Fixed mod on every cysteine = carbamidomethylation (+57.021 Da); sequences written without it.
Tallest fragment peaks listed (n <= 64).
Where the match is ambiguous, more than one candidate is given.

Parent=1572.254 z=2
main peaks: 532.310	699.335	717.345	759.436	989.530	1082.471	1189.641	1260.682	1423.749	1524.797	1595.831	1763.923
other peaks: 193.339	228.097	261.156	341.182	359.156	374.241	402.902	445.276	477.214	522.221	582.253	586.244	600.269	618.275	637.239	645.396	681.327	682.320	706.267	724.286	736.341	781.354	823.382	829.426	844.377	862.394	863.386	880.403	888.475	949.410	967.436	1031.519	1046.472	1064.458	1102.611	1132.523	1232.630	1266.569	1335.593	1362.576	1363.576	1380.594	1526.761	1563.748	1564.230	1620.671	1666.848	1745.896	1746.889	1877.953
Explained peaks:
ion	m/z
y2+ +NK	261.156
y3+ +L	374.241
y4+ +A	445.276
y5+ +S	532.310
y6+ +L	645.396
y7+ +N	759.436
y8+ +E	888.475
y9+ +T	989.530
y10+ +L	1102.611
y11+ +S	1189.641
y12+ +A	1260.682
y13+ +Y	1423.749
y14+ +T	1524.797
y15+ +A	1595.831
y16+ +A	1666.848
y17+ +P	1763.923
y18+ +N	1877.953
y20++ +PS	1031.519
b7+	618.275
b8+ +V	717.345
b9+ +Y	880.403
b10+ +S	967.436
b11+ +D	1082.471
b13+ +PS	1266.569
b14+ +N	1380.594
y17-H2O+	1745.896
y17-NH3+	1746.889
b3-H2O+	228.097
b4-H2O+	341.182
b7-H2O+	600.269
b8-H2O+	699.335
b9-H2O+	862.394
b11-H2O+	1064.458
b14-H2O+	1362.576
b14-NH3+	1363.576
precursor-NH3++	1563.748
int SGDV	359.156
Leading candidate: GSTISGDVYSDPSNPAATYASLTENLSALNK (confidence 99%)
Molecular formula: C134H211N35O52; Bond coverage: 22 of 30; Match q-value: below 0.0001; Order not shown by the fragments: G1-D7, P12-S13, N30-K31

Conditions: Species of origin: Ferrimicrobium acidiphilum DSM 19497. Recorded for this sample: strain: DSM 19497; material: cells. Digestion protease: trypsin. Fragment spectra were generated by HCD and measured on Orbitrap Fusion.